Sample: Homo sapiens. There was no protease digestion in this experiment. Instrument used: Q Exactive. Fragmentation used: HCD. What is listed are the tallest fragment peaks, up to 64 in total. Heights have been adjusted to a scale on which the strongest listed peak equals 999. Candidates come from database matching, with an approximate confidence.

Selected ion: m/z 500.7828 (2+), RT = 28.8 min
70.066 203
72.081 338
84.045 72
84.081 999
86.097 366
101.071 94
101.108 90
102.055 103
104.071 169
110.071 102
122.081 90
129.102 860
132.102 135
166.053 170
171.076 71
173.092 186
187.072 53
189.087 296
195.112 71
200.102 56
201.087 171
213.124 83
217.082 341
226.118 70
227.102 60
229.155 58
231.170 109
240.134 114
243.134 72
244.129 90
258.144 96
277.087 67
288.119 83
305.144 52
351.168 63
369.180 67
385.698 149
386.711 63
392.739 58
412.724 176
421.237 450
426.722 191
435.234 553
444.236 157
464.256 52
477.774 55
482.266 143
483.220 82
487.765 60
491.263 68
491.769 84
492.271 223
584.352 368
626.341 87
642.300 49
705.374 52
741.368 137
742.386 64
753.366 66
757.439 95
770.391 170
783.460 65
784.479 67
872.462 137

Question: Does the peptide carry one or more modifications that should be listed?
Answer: None to report.

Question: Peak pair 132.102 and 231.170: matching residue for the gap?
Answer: The separation is 99.068, consistent with valine (V) at residue mass 99.068.

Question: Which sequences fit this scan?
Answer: KDFKNHVI
Match probability: 98%

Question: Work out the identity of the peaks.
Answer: 72.081 [imm V], 84.081 [imm K-NH3], 86.097 [imm L/I], 101.108 [a(1)], 110.071 [imm H], 132.102 [y(1)], 226.118 [b(2)-H2O], 227.102 [b(2)-NH3], 231.170 [y(2)], 244.129 [b(2)], 385.698 [b(6)++], 426.722 [b(7)-NH3++], 435.234 [b(7)++], 482.266 [y(4)], 491.769 [prec-H2O++], 492.271 [prec-NH3++], 753.366 [b(6)-NH3], 757.439 [y(6)], 770.391 [b(6)], 872.462 [y(7)]

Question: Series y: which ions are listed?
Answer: y1, y2, y4, y6 and y7.